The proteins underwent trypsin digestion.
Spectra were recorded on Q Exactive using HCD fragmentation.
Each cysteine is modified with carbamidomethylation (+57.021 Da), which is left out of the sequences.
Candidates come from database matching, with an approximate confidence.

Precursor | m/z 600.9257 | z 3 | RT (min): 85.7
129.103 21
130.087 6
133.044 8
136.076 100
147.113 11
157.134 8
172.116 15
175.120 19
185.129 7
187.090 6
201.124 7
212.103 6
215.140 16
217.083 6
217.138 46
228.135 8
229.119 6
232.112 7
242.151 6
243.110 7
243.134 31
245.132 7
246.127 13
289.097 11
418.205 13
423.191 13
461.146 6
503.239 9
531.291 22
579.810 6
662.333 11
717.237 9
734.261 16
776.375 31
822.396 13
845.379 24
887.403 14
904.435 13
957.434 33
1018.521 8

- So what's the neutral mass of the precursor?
  The calculation (m/z − 1.00728) × 3 returns 1799.755 Da.

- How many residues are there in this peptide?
  It has 14 residues.

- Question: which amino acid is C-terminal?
  It is arginine (R).

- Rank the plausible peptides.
    CICDNAYQNMLQDR (almost certain)

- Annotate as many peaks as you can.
  175.12: y1 | 418.21: y3 | 531.29: y4 | 662.33: y5 | 776.38: y6 | 904.44: y7 | 734.26: b6 | 887.40: y7-17 | 717.24: b6-17 | 133.04: a1 | 246.13: a2 | 217.14: internal-ML-28 | 242.15: internal-LQ | 243.11: internal-QN | 245.13: internal-ML | 461.15: internal-CDNA | 136.08: imm Y

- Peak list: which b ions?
  b6.

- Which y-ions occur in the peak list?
  y1, y3, y4, y5, y6 and y7.

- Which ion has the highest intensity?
  The ion at m/z 136.076 is imm Y, corresponding to the immonium ion of tyrosine.

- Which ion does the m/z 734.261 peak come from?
  m/z 734.261 represents b6, namely the first 6 residues (CICDNA), charge 1+.